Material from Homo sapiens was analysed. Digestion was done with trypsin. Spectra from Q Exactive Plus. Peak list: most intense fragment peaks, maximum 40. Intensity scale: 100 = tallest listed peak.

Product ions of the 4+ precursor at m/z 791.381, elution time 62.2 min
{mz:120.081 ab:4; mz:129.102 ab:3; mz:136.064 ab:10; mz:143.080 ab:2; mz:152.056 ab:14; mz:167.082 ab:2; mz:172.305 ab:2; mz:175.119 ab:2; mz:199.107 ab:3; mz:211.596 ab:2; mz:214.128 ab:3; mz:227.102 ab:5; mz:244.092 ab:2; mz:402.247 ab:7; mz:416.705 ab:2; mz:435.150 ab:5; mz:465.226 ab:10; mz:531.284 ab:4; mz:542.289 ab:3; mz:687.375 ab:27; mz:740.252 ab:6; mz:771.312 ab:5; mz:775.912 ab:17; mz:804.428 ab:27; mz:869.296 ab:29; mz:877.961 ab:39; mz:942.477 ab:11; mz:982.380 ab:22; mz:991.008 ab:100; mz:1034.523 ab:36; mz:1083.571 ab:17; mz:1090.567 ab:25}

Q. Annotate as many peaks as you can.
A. y1 +R = 175.12, y4 +GLG = 402.25, y5 +E = 531.28, y7 +GV = 687.38, y11 = 1083.57, y11^2 = 542.29, y15^2 = 775.91, y16^2 +G = 804.43, y17^2 +F = 877.96, y18^2 +E = 942.48, y19^2 +P = 991.01, y20^2 +S = 1034.52, b2 +RG = 214.13, b6 = 740.25, b7 +E = 869.30, b7^2 = 435.15, b8 +L = 982.38, b7-H3PO4 = 771.31, int(PE-CO) = 199.11, int(PE) = 227.10, int(NE) = 244.09, F immonium = 120.08

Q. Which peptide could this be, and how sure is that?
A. RGS[+79.9663]MNNELLSPEFGPVRDPLADGVEGLGR (confidence 99%)

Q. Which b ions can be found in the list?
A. b2, b6, b7 and b8.

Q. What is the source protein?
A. Membrane-associated phosphatidylinositol transfer protein 1 (PITPNM1, O00562), residues 591 to 619.

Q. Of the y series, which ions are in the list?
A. y1, y4, y5, y7, y11, y15, y16, y17, y18, y19 and y20.